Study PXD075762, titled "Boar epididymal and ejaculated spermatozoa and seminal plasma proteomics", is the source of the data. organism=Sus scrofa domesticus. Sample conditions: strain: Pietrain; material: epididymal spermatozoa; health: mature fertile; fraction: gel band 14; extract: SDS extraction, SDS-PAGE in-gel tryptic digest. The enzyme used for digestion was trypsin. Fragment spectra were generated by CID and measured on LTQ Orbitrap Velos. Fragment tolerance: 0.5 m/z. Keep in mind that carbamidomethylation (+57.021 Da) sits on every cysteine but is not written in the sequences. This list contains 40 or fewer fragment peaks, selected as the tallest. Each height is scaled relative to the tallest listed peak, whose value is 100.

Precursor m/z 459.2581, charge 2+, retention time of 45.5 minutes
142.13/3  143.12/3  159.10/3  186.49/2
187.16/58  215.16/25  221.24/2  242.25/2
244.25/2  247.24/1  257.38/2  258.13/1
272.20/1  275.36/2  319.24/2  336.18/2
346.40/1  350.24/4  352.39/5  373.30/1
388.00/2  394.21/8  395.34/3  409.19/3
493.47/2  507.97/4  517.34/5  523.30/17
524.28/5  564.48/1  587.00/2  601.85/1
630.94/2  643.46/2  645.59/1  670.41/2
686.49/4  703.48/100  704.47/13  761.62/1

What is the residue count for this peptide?
Residue count: 7.

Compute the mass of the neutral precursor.
The value is 916.502 Da, the product of (m/z − 1.00728) and 2.

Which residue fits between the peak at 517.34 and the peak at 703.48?
gap=186.14; residue=tryptophan (W); residue mass=186.08

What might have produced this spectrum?
TLWEIQK
P(correct): 99%
Also possible: nothing close

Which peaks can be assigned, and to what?
  159.10 imm. W
  187.16 a2
  215.16 b2
  352.39 y5^2
  517.34 y4
  686.49 y5-NH3
  703.48 y5
  704.47 y5 13C

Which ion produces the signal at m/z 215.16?
Assignment for m/z 215.16: b2, i.e. the first 2 residues (TL), charge 1+.

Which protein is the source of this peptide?
L-lactate dehydrogenase (LDHAL6B, A0A0K0KW08), residues 371 to 377.